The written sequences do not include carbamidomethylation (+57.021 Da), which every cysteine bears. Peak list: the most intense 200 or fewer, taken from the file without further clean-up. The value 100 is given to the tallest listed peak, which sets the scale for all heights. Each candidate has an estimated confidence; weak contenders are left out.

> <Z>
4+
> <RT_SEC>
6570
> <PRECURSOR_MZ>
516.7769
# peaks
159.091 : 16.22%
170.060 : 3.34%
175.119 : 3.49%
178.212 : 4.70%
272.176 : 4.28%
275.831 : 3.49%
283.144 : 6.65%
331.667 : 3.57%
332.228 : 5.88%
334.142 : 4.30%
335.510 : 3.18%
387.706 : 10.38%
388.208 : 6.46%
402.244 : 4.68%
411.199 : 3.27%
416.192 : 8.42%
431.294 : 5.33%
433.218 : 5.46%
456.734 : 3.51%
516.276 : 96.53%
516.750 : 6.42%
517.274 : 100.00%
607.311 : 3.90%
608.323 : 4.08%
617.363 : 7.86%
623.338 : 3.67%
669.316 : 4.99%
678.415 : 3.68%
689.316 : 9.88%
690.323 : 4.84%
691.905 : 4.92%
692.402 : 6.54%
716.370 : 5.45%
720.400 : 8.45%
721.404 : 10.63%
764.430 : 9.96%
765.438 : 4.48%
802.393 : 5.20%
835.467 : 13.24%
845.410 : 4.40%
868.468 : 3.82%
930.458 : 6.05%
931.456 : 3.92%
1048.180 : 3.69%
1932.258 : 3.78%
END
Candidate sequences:
- GPCRAFIQLWAFDAVKGK, 0.90
Formula: C96H146N26O23S
Monoisotopic mass: 2063.0775 Da
Mass error: +0.5 ppm
Cleavages seen: 8 of 17
Observed mass: 2063.078 Da
Assignments: immonium W 159.091, y3 332.228, y4 431.294, b8-H2O 2+ 456.734, y6 617.363, y11-NH3 2+ 623.338, b6 689.316, b6 13C 690.323, y7 764.430, y7 13C 765.438, b7 802.393, y8 835.467, b8 930.458, b8 13C 931.456

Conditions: The sample originates from Macaca mulatta. Experimental condition: material: depleted plasma; health: cortical injury of primary motor cortex; time: 14 days after injury (before second infusion). Protease: trypsin. MS2 spectra: HCD, acquired on Orbitrap Fusion Lumos.